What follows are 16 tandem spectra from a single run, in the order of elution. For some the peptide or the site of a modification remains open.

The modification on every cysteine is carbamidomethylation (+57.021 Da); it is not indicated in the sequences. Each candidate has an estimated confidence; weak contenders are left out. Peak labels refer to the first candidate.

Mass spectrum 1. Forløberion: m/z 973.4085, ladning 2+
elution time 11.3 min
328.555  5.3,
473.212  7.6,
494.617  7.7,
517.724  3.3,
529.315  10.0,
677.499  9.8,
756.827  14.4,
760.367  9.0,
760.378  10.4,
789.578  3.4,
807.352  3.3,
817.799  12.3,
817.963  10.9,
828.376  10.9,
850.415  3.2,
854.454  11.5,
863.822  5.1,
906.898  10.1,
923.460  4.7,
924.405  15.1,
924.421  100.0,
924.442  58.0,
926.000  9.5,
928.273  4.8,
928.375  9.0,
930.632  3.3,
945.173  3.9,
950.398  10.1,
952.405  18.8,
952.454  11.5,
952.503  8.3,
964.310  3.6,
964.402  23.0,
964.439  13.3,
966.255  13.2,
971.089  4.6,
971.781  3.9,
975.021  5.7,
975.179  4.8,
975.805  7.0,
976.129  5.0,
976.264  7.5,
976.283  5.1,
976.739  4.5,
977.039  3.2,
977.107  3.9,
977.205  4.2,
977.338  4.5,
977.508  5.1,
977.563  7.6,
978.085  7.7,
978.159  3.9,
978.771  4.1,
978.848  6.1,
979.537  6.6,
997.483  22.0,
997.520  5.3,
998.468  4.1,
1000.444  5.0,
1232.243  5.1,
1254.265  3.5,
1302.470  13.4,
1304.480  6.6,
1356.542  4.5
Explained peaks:
* 529.32 = y4
* 1302.47 = b12
* 828.38 = y7-H3PO4
* 1000.44 = y9-H3PO4
* 924.42 = p-H3PO4 2+
* 964.40 = p-H2O 2+
Peptide call: SSSISEEKGDS[Phospho]DDEKPR (0.75) / S[Phospho]SSISEEKGDSDDEKPR (0.10)
From protein: Apoptotic chromatin condensation inducer in the nucleus (ACIN1, Q9UKV3)
Protein's organism: Homo sapiens

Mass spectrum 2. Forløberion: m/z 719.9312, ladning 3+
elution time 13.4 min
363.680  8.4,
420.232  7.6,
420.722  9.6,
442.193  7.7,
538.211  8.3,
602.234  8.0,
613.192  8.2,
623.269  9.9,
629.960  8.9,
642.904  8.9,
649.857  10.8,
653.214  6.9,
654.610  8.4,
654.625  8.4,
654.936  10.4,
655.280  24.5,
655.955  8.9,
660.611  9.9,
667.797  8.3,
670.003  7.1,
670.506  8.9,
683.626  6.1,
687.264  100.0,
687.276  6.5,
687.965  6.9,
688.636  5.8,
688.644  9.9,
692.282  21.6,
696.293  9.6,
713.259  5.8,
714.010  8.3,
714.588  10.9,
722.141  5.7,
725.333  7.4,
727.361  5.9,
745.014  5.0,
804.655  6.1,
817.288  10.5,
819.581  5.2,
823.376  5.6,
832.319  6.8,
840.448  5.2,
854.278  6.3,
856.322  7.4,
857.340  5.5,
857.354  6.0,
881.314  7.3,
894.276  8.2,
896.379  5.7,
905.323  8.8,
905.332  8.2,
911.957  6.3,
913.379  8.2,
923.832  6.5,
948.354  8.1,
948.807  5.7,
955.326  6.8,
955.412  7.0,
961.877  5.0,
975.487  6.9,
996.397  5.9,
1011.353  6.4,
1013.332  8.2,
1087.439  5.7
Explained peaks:
* 955.41 = b9
* 905.32 = y16-H3PO4 2+
* 961.88 = y17-H3PO4 2+
* 692.28 = b13-H3PO4 2+
* 948.81 = b16-H2O 2+
* 687.26 = p-H3PO4 3+
Peptide call: HIVSNDSSDS[Phospho]DDES[Phospho]HEPK (0.40)

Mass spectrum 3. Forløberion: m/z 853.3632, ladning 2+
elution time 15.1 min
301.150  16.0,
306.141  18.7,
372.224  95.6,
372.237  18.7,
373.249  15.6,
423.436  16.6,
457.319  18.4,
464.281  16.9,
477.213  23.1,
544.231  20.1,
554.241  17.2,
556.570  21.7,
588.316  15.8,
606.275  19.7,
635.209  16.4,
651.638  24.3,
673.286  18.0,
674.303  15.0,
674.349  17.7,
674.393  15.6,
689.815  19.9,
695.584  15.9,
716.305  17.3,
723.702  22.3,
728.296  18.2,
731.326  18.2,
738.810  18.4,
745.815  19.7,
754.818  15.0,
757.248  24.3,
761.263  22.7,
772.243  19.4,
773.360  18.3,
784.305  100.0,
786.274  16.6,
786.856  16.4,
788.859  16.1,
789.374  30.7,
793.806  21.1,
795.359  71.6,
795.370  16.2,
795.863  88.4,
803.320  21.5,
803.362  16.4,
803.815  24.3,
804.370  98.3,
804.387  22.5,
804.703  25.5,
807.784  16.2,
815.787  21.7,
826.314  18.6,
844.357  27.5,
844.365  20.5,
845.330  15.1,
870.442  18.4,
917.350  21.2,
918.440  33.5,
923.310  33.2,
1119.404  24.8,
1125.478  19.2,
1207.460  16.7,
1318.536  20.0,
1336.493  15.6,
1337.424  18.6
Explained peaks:
* 372.22 = y4
* 674.35 = y7 +SSQ
* 789.37 = y8 +D
* 1318.54 = y12
* 738.81 = y14 2+ +AS
* 301.15 = b3 +TQA
* 917.35 = b8
* 1119.40 = b10 +DS
* 689.82 = y14-H3PO4 2+
* 544.23 = b6-H3PO4
* 772.24 = b7-NH3
* 804.37 = p-H3PO4 2+
* 844.36 = p-H2O 2+
Peptide call: TQASSS[Phospho]FQDSSQPAGK (0.65) / TQASS[Phospho]SFQDSSQPAGK (0.25) / TQAS[Phospho]SSFQDSSQPAGK (0.05)
From protein: 28S rRNA (cytosine(4447)-C(5))-methyltransferase (NOP2, P46087)
Protein's organism: Homo sapiens

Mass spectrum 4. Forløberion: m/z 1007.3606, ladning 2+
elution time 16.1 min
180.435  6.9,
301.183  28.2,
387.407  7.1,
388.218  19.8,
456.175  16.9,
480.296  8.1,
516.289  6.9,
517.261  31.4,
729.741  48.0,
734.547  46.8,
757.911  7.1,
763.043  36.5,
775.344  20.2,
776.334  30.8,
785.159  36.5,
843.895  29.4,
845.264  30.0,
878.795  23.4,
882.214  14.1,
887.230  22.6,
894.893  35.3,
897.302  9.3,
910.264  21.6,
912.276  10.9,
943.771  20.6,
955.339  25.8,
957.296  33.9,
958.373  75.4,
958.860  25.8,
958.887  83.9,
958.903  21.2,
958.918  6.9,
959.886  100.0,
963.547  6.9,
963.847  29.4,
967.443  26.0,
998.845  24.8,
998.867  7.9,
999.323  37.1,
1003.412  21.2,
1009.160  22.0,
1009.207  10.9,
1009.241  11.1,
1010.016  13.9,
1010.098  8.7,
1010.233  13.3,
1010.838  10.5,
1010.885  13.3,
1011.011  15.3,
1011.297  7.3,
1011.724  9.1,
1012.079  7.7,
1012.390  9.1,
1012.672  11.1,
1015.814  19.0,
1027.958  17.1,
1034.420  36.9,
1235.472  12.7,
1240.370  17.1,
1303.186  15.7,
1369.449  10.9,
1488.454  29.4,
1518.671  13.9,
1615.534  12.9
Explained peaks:
* 301.18 = y3 +PGK
* 388.22 = y4 +S
* 517.26 = y5 +E
* 775.34 = y7 +EE
* 1615.53 = b14-H3PO4
* 897.30 = b15-NH3 2+
* 958.37 = p-H3PO4 2+
* 998.85 = p-NH3 2+
Peptide call: S[Phospho]RS[Phospho]TCGDSEVEEESPGK (0.30) / S[Phospho]RSTCGDS[Phospho]EVEEESPGK (0.30) / S[Phospho]RST[Phospho]CGDSEVEEESPGK (0.25)
From protein: Bromodomain-containing protein 1 (BRD1, O95696)
Protein's organism: Homo sapiens

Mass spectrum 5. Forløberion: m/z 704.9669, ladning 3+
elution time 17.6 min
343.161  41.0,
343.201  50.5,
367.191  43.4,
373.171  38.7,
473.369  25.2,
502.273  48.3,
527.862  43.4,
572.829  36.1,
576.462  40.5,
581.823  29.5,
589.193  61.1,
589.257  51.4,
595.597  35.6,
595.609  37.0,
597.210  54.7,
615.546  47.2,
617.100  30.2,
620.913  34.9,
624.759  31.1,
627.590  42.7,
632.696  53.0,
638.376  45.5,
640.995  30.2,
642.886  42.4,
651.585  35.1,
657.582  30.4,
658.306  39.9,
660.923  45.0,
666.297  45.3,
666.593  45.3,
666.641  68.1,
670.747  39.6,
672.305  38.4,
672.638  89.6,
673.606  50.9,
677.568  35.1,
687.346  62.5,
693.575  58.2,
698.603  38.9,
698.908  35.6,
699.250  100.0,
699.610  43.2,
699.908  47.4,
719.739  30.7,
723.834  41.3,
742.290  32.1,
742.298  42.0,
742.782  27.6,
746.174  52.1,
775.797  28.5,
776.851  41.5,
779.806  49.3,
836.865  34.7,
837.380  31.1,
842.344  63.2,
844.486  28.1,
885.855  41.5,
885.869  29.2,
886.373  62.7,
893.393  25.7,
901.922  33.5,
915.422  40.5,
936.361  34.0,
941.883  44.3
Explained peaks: none
Peptide call: not identified

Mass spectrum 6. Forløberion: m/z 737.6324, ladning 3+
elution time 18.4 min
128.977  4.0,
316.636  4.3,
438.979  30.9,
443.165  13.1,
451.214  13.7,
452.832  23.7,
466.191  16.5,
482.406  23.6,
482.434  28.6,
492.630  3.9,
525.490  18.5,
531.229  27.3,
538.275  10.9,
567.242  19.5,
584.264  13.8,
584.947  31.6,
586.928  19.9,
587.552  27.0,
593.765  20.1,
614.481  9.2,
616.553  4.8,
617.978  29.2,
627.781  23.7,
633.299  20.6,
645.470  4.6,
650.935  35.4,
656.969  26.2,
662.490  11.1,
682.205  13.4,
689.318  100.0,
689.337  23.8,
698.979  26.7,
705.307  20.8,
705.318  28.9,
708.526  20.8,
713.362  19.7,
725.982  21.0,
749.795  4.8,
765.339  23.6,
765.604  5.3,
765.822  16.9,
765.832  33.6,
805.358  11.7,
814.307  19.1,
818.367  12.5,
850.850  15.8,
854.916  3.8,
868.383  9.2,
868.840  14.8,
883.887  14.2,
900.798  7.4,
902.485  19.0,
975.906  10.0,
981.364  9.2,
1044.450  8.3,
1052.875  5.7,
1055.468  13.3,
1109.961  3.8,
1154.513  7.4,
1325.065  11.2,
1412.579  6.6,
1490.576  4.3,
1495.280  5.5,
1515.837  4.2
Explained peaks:
* 689.32 = y6
* 818.37 = y7 +E
* 531.23 = y9 2+ +DQ
* 749.80 = y13 2+
* 814.31 = y14 2+ +E
* 584.26 = b6
* 765.34 = y14-H3PO4 2+
* 975.91 = y18-NH3 2+
* 567.24 = b6-NH3
Peptide call: ENSGPVENGVS[Phospho]DQEGEEQAR (0.85)
Chemical formula: C83H132N27O42P
Calculated monoisotopic mass: 2209.8761 Da
Matched intensity: 21%
Bonds covered: 5 of 19
From protein: Gem-associated protein 5 (GEMIN5, Q8TEQ6)
Protein's organism: Homo sapiens
Residues whose order the peaks leave open: E1-V6, N8-S11, D12-Q13, G15-R20

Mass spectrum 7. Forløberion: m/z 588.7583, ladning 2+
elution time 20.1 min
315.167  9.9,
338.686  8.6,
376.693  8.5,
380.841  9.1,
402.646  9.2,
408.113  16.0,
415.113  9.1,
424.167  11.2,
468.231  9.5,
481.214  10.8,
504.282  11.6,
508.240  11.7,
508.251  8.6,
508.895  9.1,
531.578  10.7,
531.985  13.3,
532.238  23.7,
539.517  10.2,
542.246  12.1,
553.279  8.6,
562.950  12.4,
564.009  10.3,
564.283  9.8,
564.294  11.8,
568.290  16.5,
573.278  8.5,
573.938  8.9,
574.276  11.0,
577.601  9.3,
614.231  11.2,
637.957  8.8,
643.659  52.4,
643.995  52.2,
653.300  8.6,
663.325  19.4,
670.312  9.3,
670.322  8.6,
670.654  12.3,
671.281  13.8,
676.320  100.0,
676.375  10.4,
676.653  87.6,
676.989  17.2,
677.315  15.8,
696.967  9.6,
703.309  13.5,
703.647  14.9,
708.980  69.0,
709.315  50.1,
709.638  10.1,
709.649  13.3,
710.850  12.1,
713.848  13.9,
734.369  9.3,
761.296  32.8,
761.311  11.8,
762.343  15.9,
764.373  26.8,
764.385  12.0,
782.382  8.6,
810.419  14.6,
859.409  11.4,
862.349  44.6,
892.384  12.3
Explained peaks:
* 614.23 = y5
* 761.30 = y6 +F
* 862.35 = y7 +T
* 481.21 = y8 2+ +V
* 315.17 = b4
* 663.33 = y6-H3PO4
* 764.37 = y7-H3PO4
Peptide call: SGAVTFSS[Phospho]QGR (0.50) / SGAVTFS[Phospho]SQGR (0.35)
From protein: WD repeat and HMG-box DNA-binding protein 1 (WDHD1, O75717)
Protein's organism: Homo sapiens

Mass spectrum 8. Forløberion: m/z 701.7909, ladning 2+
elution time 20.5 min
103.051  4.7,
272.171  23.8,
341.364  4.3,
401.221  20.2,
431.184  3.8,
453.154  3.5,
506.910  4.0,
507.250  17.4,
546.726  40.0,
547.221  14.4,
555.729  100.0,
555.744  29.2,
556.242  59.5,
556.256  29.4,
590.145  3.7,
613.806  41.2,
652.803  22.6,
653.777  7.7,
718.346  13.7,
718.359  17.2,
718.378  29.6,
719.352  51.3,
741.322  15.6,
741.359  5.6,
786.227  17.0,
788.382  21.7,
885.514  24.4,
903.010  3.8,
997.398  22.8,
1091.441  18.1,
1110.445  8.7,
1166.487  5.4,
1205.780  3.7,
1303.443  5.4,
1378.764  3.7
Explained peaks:
* 272.17 = y2 +PR
* 401.22 = y3 +E
* 718.35 = y6 +PGY
* 1110.45 = y9 +PQS[Phospho]
* 555.73 = y9 2+
* 546.73 = y9-H2O 2+
* 547.22 = y9-NH3 2+
* 741.32 = b7-H3PO4
* 652.80 = p-H3PO4 2+
Peptide call: YEPQS[Phospho]PGYEPR (0.98)
Chemical formula: C59H84N15O23P
Calculated monoisotopic mass: 1401.5602 Da
Matched intensity: 37%
Bonds covered: 4 of 10
From protein: Zinc finger protein 768 (ZNF768, Q9H5H4)
Protein's organism: Homo sapiens
Residues whose order the peaks leave open: Y1-E2, P3-S5, P6-Y8, P10-R11

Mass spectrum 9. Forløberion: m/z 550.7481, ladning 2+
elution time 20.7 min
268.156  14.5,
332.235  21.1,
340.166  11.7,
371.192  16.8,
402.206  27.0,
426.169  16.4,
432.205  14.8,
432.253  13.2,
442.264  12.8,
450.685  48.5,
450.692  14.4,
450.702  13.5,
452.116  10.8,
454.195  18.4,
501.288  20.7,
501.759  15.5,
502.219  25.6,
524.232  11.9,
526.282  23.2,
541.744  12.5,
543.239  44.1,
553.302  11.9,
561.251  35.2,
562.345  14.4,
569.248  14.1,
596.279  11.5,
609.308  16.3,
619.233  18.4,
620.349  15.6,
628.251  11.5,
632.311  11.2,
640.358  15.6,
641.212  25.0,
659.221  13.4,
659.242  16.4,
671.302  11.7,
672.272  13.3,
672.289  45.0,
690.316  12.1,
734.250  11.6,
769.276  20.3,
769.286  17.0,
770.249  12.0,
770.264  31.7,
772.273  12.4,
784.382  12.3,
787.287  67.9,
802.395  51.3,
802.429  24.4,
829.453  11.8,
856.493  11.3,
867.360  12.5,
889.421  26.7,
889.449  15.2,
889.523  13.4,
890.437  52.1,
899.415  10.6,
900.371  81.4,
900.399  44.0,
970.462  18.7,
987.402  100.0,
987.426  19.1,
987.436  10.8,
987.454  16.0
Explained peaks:
* 659.22 = y5
* 787.29 = y6 +Q
* 900.37 = y7 +L
* 450.69 = y7 2+
* 987.40 = y8 +S
* 442.26 = b4
* 432.21 = y4-H3PO4
* 561.25 = y5-H3PO4
* 641.21 = y5-H2O
* 769.28 = y6-H2O
* 770.26 = y6-NH3
* 802.40 = y7-H3PO4
* 889.42 = y8-H3PO4
* 553.30 = b5-H2O
* 501.76 = p-H3PO4 2+
* 541.74 = p-H2O 2+
* 371.19 = int. LQE
Peptide call: LSLQESES[Phospho]K (0.85) / LSLQES[Phospho]ESK (0.15)
Chemical formula: C42H74N11O21P
Calculated monoisotopic mass: 1099.4798 Da
Matched intensity: 39%
Bonds covered: 4 of 8
From protein: Bromodomain adjacent to zinc finger domain protein 1A (BAZ1A, Q9NRL2)
Protein's organism: Homo sapiens
Residues whose order the peaks leave open: E5-K9

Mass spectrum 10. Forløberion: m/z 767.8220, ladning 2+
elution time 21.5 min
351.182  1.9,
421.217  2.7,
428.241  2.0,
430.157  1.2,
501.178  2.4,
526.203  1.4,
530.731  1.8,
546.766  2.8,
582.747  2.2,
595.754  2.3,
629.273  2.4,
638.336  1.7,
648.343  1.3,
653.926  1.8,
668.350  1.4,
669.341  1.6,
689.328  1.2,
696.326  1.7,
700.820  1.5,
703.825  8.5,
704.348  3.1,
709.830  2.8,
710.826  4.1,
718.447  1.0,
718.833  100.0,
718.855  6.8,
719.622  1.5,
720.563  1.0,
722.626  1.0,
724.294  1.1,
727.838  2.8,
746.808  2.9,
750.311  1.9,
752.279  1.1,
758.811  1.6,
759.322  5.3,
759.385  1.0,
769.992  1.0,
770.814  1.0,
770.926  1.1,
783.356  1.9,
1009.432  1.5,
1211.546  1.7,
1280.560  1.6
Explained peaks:
* 526.20 = y4
* 783.36 = y6 +TR
* 530.73 = y8 2+ +NY
* 752.28 = b6
* 1009.43 = b8 +TR
* 724.29 = a6
* 718.83 = p-H3PO4 2+
* 758.81 = p-H2O 2+
* 421.22 = int. YTR
Peptide call: [Gln->pyro-Glu]-QYAENYTRPSS[Phospho]R (0.45) / [Gln->pyro-Glu]-QYAENYTRPS[Phospho]SR (0.45)
From protein: Leucine-rich repeat flightless-interacting protein 2 (LRRFIP2, Q9Y608)
Protein's organism: Homo sapiens

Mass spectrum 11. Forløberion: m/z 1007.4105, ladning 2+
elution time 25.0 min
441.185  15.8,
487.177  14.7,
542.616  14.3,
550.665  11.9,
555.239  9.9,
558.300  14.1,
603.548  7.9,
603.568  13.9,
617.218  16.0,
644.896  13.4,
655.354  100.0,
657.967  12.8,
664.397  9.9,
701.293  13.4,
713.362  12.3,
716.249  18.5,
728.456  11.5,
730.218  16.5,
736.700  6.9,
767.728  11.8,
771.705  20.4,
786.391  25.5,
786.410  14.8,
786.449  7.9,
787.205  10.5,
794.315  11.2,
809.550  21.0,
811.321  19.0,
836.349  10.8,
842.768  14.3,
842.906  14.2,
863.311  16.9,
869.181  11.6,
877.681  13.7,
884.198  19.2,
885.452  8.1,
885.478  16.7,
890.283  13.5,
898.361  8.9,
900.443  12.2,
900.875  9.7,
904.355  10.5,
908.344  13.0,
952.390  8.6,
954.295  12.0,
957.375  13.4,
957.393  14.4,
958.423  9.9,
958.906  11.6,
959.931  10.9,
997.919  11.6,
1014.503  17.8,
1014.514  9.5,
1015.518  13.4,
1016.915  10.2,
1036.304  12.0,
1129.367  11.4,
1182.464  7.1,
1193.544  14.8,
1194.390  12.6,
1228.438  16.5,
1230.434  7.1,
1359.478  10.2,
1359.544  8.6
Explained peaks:
* 558.30 = y5
* 655.35 = y6 +P
* 786.39 = y7 +M
* 1014.50 = y9 +EV
* 1129.37 = b10
* 1228.44 = b11 +V
* 1359.48 = b12 +M
* 487.18 = b5-H2O
* 958.42 = p-H3PO4 2+
Peptide call: NTSSDNS[Phospho]DVEVMPAQSPR (0.30) / NTSS[Phospho]DNSDVEVMPAQSPR (0.25) / NTS[Phospho]SDNSDVEVMPAQSPR (0.20) / NT[Phospho]SSDNSDVEVMPAQSPR (0.10)
From protein: Chromodomain-helicase-DNA-binding protein 8 (CHD8, Q9HCK8)
Protein's organism: Homo sapiens

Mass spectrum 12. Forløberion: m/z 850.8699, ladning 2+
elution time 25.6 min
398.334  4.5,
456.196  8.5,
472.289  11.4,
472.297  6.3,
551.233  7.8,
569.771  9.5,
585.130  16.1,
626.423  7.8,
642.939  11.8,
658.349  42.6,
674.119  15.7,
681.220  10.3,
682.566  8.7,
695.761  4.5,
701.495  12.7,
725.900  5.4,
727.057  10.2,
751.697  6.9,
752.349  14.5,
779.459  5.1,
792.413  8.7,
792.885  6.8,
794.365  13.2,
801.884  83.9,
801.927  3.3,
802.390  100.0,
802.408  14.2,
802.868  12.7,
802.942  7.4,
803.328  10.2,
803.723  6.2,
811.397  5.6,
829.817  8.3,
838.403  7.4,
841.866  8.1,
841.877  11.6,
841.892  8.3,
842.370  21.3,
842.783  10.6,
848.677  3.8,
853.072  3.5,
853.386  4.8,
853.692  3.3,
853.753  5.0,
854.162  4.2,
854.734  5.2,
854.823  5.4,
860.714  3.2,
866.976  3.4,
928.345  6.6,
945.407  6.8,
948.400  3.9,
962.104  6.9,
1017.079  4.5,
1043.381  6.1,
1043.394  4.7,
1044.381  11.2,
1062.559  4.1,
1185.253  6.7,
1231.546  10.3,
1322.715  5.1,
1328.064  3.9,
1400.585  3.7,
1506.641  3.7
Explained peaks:
* 472.29 = y4
* 658.35 = y6 +GE
* 1400.59 = y12
* 928.35 = b8
* 1043.38 = b9 +D
* 945.41 = b9-H3PO4
* 801.88 = p-H3PO4 2+
* 841.87 = p-H2O 2+
* 842.37 = p-NH3 2+
* 802.39 = p-H3PO4 2+ M+1
Peptide call: RGSLEMS[Phospho]SDGEPLSR (0.60) / RGSLEMSS[Phospho]DGEPLSR (0.25)
From protein: Zinc finger protein AEBP2 (AEBP2, Q6ZN18)
Protein's organism: Homo sapiens

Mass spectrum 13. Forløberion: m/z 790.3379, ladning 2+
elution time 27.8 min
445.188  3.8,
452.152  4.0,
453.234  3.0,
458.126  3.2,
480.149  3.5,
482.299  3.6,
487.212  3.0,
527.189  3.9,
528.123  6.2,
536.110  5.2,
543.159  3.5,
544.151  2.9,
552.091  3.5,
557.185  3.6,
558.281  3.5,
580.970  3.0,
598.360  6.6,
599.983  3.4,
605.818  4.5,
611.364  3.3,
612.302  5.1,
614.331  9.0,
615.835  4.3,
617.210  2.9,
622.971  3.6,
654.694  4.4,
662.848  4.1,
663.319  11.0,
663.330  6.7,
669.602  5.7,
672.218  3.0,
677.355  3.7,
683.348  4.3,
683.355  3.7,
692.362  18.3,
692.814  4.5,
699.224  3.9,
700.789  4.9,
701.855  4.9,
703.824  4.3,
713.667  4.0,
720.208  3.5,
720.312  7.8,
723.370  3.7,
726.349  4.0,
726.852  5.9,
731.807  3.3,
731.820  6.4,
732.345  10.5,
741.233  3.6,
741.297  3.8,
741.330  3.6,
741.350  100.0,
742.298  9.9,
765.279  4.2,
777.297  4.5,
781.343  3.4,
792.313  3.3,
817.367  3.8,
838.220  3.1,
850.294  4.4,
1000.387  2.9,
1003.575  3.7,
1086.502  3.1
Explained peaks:
* 482.30 = y4
* 663.32 = y11 2+
* 480.15 = b4
* 617.21 = b5 +H
* 614.33 = y11-H3PO4 2+
* 1000.39 = b9-H3PO4
* 452.15 = a4
* 741.35 = p-H3PO4 2+
* 781.34 = p-H2O 2+
Peptide call: SS[Phospho]PQHS[Phospho]LSNPLPR (0.35) / SS[Phospho]PQHSLS[Phospho]NPLPR (0.20) / S[Phospho]SPQHS[Phospho]LSNPLPR (0.20) / S[Phospho]SPQHSLS[Phospho]NPLPR (0.15)
From protein: Serine/threonine-protein kinase tousled-like 2 (TLK2, Q86UE8)
Protein's organism: Homo sapiens

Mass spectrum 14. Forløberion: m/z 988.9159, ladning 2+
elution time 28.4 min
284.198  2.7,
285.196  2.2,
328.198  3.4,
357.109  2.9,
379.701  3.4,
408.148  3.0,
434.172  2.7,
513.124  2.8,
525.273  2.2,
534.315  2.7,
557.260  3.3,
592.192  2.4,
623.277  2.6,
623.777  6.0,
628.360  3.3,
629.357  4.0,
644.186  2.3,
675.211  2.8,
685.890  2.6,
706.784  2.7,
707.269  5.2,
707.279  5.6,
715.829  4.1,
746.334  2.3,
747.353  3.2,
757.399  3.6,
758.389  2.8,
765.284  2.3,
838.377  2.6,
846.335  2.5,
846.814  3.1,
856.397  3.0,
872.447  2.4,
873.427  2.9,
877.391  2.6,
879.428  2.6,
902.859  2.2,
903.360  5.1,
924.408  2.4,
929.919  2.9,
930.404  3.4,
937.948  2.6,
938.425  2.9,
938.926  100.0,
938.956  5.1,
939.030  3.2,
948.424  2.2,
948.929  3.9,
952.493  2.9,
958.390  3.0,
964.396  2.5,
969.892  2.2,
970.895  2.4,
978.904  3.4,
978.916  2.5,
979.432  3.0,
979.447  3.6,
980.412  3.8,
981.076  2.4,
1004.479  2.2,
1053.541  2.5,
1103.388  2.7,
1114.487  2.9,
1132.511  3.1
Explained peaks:
* 765.28 = b13-H2O 2+
* 980.41 = p-NH3 2+
Peptide call: IRGMSNCSMT[Phospho]PMTSAPR (0.20) / IRGMSNCS[Phospho]MTPMTSAPR (0.15) / IRGMS[Phospho]NCSMTPMTSAPR (0.10) / IRGMSNCSMTPMTS[Phospho]APR (0.05)

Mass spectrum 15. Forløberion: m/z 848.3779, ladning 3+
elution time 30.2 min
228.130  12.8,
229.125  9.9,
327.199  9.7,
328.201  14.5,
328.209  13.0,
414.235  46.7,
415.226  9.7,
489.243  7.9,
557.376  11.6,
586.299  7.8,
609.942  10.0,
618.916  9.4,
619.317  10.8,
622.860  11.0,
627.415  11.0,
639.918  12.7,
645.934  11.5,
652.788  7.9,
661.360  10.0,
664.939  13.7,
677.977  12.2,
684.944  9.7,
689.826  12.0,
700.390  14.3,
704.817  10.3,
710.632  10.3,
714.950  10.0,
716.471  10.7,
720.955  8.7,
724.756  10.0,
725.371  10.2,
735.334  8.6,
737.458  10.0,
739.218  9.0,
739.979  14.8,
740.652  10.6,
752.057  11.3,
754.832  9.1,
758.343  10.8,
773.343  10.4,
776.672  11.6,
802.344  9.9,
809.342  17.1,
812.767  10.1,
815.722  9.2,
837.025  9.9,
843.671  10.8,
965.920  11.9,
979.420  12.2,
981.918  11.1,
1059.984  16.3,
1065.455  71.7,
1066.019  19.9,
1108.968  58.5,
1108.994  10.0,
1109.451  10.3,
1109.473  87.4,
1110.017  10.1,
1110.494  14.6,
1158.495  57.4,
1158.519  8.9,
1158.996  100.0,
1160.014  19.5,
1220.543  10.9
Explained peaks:
* 489.24 = y5
* 586.30 = y6 +P
* 1065.46 = y18 2+
* 1108.97 = y19 2+ +S
* 1158.50 = y20 2+ +V
* 228.13 = b2 +NL
* 327.20 = b3 +V
* 414.24 = b4 +S
* 979.42 = b16 2+
* 815.72 = p-H3PO4 3+
* 1109.47 = y19 2+ M+1
* 1159.00 = y20 2+ M+1
Peptide call: NLVSPAY[Phospho]CTQESREEIPGGEAR (0.50) / NLVSPAYCTQES[Phospho]REEIPGGEAR (0.05)

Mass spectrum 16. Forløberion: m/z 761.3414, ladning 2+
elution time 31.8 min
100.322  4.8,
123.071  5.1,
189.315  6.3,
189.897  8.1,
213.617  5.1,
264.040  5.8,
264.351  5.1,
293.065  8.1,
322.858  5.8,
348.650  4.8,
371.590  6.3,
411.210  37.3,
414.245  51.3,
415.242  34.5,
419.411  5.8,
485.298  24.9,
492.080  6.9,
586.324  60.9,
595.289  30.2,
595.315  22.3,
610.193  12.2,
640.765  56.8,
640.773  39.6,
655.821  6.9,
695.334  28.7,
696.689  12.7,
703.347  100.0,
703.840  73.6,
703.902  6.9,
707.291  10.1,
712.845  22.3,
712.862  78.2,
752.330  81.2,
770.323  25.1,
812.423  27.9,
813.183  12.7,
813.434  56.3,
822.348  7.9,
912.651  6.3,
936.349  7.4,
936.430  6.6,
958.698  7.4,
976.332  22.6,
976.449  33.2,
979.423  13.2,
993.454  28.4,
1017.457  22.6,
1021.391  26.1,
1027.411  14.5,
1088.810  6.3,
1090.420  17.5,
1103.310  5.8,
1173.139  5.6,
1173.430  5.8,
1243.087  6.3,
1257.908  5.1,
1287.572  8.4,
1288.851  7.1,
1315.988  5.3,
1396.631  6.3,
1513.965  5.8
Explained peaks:
* 414.25 = y4
* 586.32 = y6 +TA
* 812.42 = y8 +PE
* 979.42 = y9 +S[Phospho]
* 640.77 = y11 2+ +WD
* 936.35 = b7
* 1090.42 = b9-H2O
* 752.33 = p-H2O 2+
Peptide call: QLWDS[Phospho]PETAPAAR (0.90)
Chemical formula: C63H97N18O24P
Calculated monoisotopic mass: 1520.6661 Da
Matched intensity: 25%
Bonds covered: 5 of 12
From protein: FH1/FH2 domain-containing protein 1 (FHOD1, Q9Y613)
Protein's organism: Homo sapiens
Residues whose order the peaks leave open: Q1-L2, W3-D4, P6-E7, T8-A9, P10-R13

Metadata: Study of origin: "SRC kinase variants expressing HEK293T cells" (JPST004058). Organism of origin: Homo sapiens. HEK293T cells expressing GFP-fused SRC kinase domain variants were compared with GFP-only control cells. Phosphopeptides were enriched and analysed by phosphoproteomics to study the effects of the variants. The sample: strain: HEK293T; material: cell lysate; extract: TiO2 phosphopeptide enrichment; genotype: GFP only (control). Peptides were generated by digestion with trypsin.